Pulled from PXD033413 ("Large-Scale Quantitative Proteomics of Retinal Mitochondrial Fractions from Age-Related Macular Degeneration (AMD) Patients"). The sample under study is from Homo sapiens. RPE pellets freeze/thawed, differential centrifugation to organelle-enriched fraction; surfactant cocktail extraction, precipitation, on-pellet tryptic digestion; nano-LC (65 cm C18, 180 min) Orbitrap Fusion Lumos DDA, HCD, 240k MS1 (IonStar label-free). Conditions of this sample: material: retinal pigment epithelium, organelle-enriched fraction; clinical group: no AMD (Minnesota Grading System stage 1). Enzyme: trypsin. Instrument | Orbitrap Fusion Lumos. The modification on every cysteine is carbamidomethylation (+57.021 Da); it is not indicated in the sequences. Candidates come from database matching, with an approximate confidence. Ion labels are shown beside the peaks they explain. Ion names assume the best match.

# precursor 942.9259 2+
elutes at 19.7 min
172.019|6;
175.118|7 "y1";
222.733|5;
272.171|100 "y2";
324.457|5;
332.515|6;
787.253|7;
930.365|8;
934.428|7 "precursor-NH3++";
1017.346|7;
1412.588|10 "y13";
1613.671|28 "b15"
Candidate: KALCPDHDSDSSGKDPR 0.60
Measured neutral mass: 1883.837 Da